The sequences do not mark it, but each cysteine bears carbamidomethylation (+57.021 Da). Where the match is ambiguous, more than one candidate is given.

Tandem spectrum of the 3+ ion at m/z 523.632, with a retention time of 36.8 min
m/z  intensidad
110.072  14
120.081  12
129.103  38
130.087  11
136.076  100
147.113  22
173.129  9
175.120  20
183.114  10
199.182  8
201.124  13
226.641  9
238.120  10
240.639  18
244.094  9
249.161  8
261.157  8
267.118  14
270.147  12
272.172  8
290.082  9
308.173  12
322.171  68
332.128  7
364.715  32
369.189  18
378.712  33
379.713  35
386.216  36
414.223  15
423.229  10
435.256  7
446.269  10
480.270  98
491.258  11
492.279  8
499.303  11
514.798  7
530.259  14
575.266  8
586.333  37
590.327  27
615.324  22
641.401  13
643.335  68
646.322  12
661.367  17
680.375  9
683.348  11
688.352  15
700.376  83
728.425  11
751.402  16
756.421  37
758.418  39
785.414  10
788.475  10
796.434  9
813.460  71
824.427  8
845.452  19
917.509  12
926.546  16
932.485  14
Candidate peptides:
  RVSHYIINSLPNR	99%
Modified residues: none
Chemical formula: C69H113N23O19
Protein match: Crk-like protein (CRKL, P46109)
Location: 57-69
Taxon: Homo sapiens
Neutral mass: 1567.874 Da
Peptide ends: one end was not made by the enzyme
Assignments: 110.07 H immonium, 136.08 Y immonium, 173.13 SL-CO internal, 175.12 y1, 183.11 SL-H2O internal, 201.12 SL internal, 240.64 b4^2+, 322.17 b5^2+, 369.19 y3-NH3, 378.71 b6^2+, 386.22 y3, 435.26 b7^2+, 480.27 b4, 492.28 b8^2+, 499.30 y4, 586.33 y5, 643.34 b5, 683.35 y6-NH3, 700.38 y6, 728.43 a6, 756.42 b6, 796.43 y7-NH3, 813.46 y7, 926.55 y8

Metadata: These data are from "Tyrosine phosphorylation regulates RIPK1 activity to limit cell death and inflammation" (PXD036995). Sampled organism(s): Homo sapiens. Recorded for this sample: strain: HEK293T; material: cells; genotype: overexpression of Flag-tagged human RIPK1; treatment: anti-Flag pull-down of Flag-RIPK1; extract: anti-Flag immunoprecipitate, in-gel tryptic digest. Digestion: trypsin. Instrument: Orbitrap Fusion, HCD.